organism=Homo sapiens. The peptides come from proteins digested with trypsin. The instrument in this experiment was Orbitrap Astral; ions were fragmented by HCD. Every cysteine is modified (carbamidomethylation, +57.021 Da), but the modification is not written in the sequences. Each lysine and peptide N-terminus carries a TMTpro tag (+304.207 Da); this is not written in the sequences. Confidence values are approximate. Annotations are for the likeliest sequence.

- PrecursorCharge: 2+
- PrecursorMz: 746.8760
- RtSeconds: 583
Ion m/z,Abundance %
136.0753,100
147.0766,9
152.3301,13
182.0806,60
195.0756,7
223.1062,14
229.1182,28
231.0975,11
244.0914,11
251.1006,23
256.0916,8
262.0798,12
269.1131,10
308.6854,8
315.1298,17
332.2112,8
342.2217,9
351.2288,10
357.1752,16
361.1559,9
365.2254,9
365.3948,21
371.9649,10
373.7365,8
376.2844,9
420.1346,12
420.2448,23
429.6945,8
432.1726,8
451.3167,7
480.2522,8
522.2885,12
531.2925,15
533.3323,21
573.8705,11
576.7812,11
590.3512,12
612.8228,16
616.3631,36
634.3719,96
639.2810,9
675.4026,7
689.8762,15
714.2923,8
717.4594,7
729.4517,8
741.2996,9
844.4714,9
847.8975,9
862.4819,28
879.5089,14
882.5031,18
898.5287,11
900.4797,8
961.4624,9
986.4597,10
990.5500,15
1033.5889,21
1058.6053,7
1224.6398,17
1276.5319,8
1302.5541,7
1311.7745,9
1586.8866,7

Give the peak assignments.
mz,ion
136.0753,Imm-Y
182.0806,y1
229.1182,internal LD
244.0914,internal DQ
251.1006,y2-H2O
269.1131,y2
315.1298,internal DQA
357.1752,internal LDQ
420.2448,b1
432.1726,y3
616.3631,b3-H2O
634.3719,b3
729.4517,b4-H2O
844.4714,b5-H2O
862.4819,b5
990.5500,b6
1224.6398,b8

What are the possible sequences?
- DLTLDQAYSY: 99%